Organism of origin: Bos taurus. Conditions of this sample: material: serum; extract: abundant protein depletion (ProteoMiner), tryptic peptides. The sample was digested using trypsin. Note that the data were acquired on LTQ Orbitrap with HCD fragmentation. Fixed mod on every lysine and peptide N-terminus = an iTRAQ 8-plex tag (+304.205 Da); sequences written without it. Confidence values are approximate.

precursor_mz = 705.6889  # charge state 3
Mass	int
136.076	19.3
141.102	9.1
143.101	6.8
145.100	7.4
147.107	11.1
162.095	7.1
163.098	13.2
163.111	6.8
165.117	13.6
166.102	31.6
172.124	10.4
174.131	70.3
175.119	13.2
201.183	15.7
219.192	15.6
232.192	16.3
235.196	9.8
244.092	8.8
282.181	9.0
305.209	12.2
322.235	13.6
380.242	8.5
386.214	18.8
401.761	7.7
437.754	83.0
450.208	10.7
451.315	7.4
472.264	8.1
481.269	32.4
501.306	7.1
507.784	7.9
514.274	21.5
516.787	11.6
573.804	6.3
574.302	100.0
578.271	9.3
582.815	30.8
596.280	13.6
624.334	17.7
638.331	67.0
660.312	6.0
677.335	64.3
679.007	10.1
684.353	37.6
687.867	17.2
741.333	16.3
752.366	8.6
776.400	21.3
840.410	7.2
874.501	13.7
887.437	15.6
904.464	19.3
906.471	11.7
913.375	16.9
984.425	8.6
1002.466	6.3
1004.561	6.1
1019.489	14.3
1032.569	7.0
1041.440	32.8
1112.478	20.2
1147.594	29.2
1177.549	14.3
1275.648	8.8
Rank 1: RGLQDSADQVYQGAM(ox)R
Confidence: secure
Elemental formula: C80[13C]7H143N28[15N]O30S
Calculated monoisotopic mass: 2114.0482 Da
Mass error: -1.6 ppm
Share of listed intensity explained: 58%
Protein's organism: Bos taurus
Residues the ladder does not order: R1-Q4, G13-M15
What each peak is:
y1: 175.119
y4: 450.208
y5: 578.271
y6: 741.333
b4++: 380.242
b5: 874.501
b5++: 437.754
b6++: 481.269
b7: 1032.569
b7++: 516.787
b8: 1147.594
b8++: 574.302
b9: 1275.648
b9++: 638.331
b10++: 687.867
y4-CH4SO: 386.214
y5-CH4SO: 514.274
y6-CH4SO: 677.335
y7-CH4SO: 776.400
y8-CH4SO: 904.464
y9-CH4SO: 1019.489
y11-CH4SO: 1177.549
b2-NH3: 501.306
b6-H2O++: 472.264
b7-H2O++: 507.784
precursor-CH4SO+++: 684.353
imm Y: 136.076
whole tag: 305.209